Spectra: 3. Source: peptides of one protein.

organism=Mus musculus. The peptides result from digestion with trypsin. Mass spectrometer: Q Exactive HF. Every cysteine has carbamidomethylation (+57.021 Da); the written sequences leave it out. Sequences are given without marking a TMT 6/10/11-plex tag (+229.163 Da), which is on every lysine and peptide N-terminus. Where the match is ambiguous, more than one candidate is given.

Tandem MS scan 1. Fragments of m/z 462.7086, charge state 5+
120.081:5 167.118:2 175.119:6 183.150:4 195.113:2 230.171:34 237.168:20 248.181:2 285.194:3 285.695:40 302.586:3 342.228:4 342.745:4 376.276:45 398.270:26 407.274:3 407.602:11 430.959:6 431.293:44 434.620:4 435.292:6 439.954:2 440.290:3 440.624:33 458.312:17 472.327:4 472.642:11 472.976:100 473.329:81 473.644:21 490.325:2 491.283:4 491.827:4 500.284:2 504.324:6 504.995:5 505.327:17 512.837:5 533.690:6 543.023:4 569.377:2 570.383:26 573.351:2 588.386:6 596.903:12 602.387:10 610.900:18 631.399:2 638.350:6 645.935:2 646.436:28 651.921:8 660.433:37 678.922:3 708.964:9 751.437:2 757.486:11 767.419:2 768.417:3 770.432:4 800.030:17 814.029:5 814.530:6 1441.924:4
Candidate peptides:
  PKPSRPVVPPLIPPK, probability 99%
Matched peaks: 472.976 b9(3+), 473.329 y2, 376.276 y1, 285.695 y3(2+), 660.433 b8(2+), 230.171 intact tag, 440.624 b8(3+), 570.383 y3, 237.168 y2(2+), 610.900 b7(2+), 505.327 b10(3+), 757.486 b10(2+), 407.602 b7(3+), 602.387 b7-NH3(2+), 708.964 b9(2+), 651.921 b8-NH3(2+), 814.530 b11(2+) 13C, 504.324 b5-NH3(2+), 814.029 b11(2+), 512.837 b5(2+), 342.745 b2(2+), 543.023 b11(3+), 342.228 b5(3+), 167.118 int PP-CO, 195.113 int PP

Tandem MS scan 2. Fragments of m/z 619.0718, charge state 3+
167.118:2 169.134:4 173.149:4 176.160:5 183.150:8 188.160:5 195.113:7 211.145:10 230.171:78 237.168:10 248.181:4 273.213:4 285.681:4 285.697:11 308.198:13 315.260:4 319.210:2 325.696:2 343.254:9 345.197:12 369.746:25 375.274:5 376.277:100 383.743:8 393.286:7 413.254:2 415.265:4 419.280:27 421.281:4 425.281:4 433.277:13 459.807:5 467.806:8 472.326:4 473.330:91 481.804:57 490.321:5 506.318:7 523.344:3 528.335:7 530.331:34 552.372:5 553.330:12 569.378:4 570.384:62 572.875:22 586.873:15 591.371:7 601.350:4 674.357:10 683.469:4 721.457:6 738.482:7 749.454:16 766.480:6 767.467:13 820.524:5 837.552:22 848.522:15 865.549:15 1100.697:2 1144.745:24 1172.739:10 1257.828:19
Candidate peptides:
  PSRPVVPPLIPPK, probability 99%
Matched peaks: 376.277 y1, 473.330 y2, 230.171 intact tag, 570.384 y3, 481.804 b7(2+), 530.331 b8(2+), 1144.745 a9, 837.552 a6, 749.454 b5-NH3, 586.873 b9(2+), 848.522 b6-NH3, 865.549 b6, 308.198 int PPL, 433.277 b6(2+), 553.330 b3-NH3, 285.697 y3(2+), 211.145 int PL, 1172.739 b9, 237.168 y2(2+), 383.743 b5(2+), 183.150 int PL-CO, 195.113 int PP, 738.482 a5, 766.480 b5, 552.372 y3-H2O, 421.281 int PPLI, 285.681 b3(2+), 683.469 y4, 325.696 b4-NH3(2+), 167.118 int PP-CO

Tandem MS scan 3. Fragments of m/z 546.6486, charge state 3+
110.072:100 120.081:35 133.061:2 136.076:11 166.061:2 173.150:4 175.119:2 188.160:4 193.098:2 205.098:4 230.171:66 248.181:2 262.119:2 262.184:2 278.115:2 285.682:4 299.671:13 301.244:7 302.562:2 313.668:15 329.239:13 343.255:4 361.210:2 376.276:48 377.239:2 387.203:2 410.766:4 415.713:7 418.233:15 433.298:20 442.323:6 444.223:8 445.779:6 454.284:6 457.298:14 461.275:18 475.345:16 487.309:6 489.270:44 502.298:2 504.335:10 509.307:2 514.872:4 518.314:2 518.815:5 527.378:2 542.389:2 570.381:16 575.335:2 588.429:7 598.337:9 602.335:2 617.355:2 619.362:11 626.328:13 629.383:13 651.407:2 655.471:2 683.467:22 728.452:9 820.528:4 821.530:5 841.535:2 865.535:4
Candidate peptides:
  MGAHFGGYLVK, probability 99%
Matched peaks: 110.072 imm. H, 230.171 intact tag, 376.276 y1, 489.270 b3, 120.081 imm. F, 461.275 a3, 475.345 y2, 313.668 b4(2+), 418.233 b2, 626.328 b4, 136.076 imm. Y, 598.337 a4, 444.223 b7(2+), 588.429 y3, 415.713 b6(2+), 865.535 y6, 205.098 int FG, 262.119 int FGG, 575.335 y8(2+), 602.335 y9-NH3(2+), 387.203 b5(2+), 278.115 int GGY, 361.210 b1

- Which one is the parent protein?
  Troponin T, slow skeletal muscle (Tnnt1, O88346).

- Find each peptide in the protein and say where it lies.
  PKPSRPVVPPLIPPK (40-54), PSRPVVPPLIPPK (42-54), MGAHFGGYLVK (157-167).

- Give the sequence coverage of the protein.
  Sequence coverage: 26/262 residues, 10%.